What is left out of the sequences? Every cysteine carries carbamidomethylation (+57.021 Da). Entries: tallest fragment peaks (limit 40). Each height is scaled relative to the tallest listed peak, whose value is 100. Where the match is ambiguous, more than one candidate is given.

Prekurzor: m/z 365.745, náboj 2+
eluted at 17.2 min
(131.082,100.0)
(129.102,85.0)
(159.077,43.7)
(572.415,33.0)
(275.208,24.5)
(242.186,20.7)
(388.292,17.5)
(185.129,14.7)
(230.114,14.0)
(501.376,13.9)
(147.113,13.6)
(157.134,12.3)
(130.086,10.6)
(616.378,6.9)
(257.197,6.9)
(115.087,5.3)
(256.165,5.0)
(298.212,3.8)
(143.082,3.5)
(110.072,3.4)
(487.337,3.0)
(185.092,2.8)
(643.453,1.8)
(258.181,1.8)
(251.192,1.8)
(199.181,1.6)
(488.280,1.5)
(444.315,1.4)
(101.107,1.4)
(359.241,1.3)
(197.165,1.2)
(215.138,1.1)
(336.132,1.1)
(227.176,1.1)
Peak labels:
| m/z | ion |
|---|---|
| 147.113 | y1 +K |
| 275.208 | y2 +K |
| 388.292 | y3 +L |
| 501.376 | y4 +L |
| 251.192 | y4^2 |
| 572.415 | y5 +A |
| 643.453 | y6 +A |
| 159.077 | b2 +SA |
| 230.114 | b3 +A |
| 129.102 | y1-H2O |
| 130.086 | y1-NH3 |
| 257.197 | y2-H2O |
| 258.181 | y2-NH3 |
| 131.082 | a2 |
| 115.087 | int AA-CO |
| 143.082 | int AA |
| 157.134 | int AL-CO |
| 185.129 | int AL |
| 199.181 | int LL-CO |
| 227.176 | int LL |
| 242.186 | int LK |
| 256.165 | int AAL |
| 298.212 | int ALL |
| 101.107 | immonium K |
Peptide call: SAALLKK
Match confidence: 90%
Other possibilities: SAAILKK (10%)
Modified residues: none
Bond coverage: 6 of 6
Order taken from the database: none

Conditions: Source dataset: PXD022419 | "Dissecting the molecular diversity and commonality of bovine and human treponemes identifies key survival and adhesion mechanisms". The sample: material: cell pellet. Enzymatic digestion was performed using trypsin. Instrument of acquisition: Q Exactive.